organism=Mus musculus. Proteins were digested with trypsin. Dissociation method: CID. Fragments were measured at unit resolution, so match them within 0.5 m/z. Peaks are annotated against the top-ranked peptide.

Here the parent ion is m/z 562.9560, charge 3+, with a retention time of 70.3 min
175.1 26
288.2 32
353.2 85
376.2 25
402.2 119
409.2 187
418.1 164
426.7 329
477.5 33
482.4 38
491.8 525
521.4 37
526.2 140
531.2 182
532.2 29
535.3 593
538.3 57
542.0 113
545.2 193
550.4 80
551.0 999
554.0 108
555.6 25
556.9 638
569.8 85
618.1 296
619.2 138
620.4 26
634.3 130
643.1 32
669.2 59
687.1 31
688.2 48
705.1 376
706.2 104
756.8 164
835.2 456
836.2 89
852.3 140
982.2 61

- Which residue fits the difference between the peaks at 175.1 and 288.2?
  The two peaks differ by 113.1; this matches leucine or isoleucine (L/I), residue mass 113.1.

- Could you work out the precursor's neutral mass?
  Neutral mass = 3 × (m/z − 1.00728) = 1685.846 Da.

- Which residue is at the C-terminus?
  It is arginine (R).

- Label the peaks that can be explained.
  175.1 y1, 288.2 y2, 353.2 y6²⁺, 402.2 y3, 426.7 y7²⁺, 491.8 b6²⁺, 531.2 y4, 532.2 y4 isotope, 535.3 b7²⁺, 556.9 parent-H2O³⁺, 569.8 b8-H2O²⁺, 618.1 y5, 634.3 b9-H2O²⁺, 643.1 b9²⁺, 687.1 y6-H2O, 705.1 y6, 756.8 b11²⁺, 835.2 b5, 836.2 b5 isotope, 852.3 y7, 982.2 b6

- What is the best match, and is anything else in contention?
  {"[TMT6plex]-FLESEFSSENLR": 0.99}

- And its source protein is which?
  Regulator of G-protein signaling 6 (Rgs6, Q9Z2H2), residues 353 to 364 (not unique: other genes encoding it, 1).